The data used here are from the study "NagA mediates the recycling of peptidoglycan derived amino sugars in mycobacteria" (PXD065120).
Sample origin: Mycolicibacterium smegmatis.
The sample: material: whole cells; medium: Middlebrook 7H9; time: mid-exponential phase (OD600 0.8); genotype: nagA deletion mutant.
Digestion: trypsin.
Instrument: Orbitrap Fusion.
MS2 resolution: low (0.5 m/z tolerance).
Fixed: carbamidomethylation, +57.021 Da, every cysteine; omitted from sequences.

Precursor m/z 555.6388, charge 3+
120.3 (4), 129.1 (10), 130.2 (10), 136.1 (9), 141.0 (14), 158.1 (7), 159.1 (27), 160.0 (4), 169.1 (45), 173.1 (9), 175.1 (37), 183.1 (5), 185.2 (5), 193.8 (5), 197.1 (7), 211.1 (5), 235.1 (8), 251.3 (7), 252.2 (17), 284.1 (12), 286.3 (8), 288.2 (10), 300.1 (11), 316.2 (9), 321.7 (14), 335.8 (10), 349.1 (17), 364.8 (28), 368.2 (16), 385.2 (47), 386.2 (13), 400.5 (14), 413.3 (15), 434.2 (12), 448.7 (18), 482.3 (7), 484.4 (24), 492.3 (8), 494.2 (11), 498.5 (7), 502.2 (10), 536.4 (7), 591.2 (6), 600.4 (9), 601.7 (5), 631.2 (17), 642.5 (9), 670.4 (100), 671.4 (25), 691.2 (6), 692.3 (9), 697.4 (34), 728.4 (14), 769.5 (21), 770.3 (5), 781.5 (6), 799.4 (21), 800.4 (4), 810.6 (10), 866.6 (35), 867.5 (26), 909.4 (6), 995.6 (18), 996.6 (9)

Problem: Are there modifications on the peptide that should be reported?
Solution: No modifications to list.

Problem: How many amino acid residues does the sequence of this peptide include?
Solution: Residue count: 14.

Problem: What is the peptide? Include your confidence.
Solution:
1) APHNHLEPVWVPLR (99%)

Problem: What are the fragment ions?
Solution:
175.1 y1
288.2 y2
385.2 y3
484.4 y4
769.5 y6
866.6 y7
434.2 y7++
169.1 b2
799.4 b7
400.5 b7++
448.7 b8++
591.2 b10++
158.1 y1-NH3
368.2 y3-NH3
141.0 a2
335.8 b6++ or y5++
670.4 y5 or b6
995.6 y8 or b9
159.1 imm. W
386.2 y3 isotope
770.3 y6 isotope
800.4 b7 isotope

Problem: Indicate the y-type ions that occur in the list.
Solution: y1, y2, y3, y4, y6 and y7.

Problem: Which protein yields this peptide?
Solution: Iron-containing redox enzyme family protein (MSMEG_1773, A0QTA7), residues 31 to 44 (shared; other genes: 1).

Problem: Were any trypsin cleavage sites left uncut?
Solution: Missed sites: 0.